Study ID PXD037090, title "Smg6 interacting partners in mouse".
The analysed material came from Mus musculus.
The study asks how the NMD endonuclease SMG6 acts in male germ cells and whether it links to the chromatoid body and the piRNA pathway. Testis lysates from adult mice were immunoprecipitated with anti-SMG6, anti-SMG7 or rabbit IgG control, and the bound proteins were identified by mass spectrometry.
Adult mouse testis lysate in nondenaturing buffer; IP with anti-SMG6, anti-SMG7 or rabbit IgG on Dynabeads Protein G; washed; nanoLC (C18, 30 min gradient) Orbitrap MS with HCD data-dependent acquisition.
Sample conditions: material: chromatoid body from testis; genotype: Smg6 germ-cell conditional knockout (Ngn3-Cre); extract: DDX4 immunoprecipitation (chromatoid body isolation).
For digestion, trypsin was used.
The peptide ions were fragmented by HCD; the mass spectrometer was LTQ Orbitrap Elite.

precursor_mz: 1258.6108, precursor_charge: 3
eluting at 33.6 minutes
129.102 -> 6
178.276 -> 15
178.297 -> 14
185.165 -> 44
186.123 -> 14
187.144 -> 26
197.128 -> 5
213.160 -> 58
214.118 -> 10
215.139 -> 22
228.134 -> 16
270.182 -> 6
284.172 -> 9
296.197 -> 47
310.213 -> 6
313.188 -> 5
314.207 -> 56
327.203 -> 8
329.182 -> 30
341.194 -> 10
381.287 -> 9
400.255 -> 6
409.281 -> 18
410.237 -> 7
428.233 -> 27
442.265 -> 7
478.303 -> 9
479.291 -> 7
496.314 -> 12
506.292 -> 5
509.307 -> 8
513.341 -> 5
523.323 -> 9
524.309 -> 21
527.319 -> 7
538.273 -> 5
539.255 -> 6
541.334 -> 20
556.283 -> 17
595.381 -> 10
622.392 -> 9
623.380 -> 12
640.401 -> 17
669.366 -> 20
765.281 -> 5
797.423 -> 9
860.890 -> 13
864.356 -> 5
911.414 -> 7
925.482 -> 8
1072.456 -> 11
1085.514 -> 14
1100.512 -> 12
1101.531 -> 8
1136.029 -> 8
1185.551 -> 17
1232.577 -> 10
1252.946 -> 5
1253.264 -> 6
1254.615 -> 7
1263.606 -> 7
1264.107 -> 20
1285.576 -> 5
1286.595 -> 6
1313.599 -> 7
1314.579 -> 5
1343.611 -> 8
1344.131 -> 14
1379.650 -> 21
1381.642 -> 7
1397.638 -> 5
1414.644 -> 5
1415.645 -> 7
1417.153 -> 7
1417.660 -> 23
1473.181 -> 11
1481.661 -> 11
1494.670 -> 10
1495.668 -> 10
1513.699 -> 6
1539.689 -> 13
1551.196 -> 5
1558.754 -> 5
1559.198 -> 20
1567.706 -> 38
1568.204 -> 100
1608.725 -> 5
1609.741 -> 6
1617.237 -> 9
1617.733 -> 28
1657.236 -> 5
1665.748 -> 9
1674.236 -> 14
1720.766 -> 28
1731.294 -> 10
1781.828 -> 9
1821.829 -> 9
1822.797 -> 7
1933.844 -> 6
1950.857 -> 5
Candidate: VLTLNVGDEFC[+57.0215]GVVAHIQTPEDFFC[+57.0215]QQLQSGHK [99%]
Share of listed intensity explained: 75%
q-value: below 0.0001
Protein: Tudor domain-containing protein 1 (Tdrd1, Q99MV1)
Neutral mass: 3772.811 Da
Order not fixed by the main ion series: V1-L2, G7-D8, G12-V13, H16-Q18, P20-E21, Q29-S30, H32-K33
Ions assigned: {"y1-H2O": 129.102, "a2": 185.165, "int NV-CO": 186.123, "int LT-CO": 187.144, "int LT-H2O": 197.128, "b2": 213.160, "int NV": 214.118, "int LT": 215.139, "int LN": 228.134, "int VVA": 270.182, "y2": 284.172, "b3-H2O": 296.197, "b3": 314.207, "int LNV": 327.203, "int TLN": 329.182, "y3": 341.194, "b4-H2O": 409.281, "int LTLN": 442.265, "a5": 513.341, "b5-H2O": 523.323, "b5-NH3": 524.309, "y5-H2O": 538.273, "y5-NH3": 539.255, "b5": 541.334, "y5": 556.283, "b6-H2O": 622.392, "b6-NH3": 623.380, "b6": 640.401, "y6": 669.366, "y7": 797.423, "y14^2+": 860.890, "y15^2+": 911.414, "y8": 925.482, "y9": 1085.514, "y18^2+": 1100.512, "y19^2+": 1136.029, "y20^2+": 1185.551, "y10": 1232.577, "parent-NH3^3+": 1252.946, "y22-H2O^2+": 1254.615, "y22^2+": 1263.606, "y22^2+ isotope": 1264.107, "y23^2+": 1343.611, "y11": 1379.650, "y24^2+": 1417.153, "y25-NH3^2+": 1473.181, "y25^2+": 1481.661, "y12": 1494.670, "y12 isotope": 1495.668, "y27-NH3^2+": 1559.198, "y27^2+": 1567.706, "y27^2+ isotope": 1568.204, "y28-NH3^2+": 1608.725, "b28^2+": 1609.741, "y28^2+": 1617.237, "y28^2+ isotope": 1617.733, "y29-NH3^2+": 1665.748, "y29^2+": 1674.236, "y14": 1720.766, "y15": 1821.829}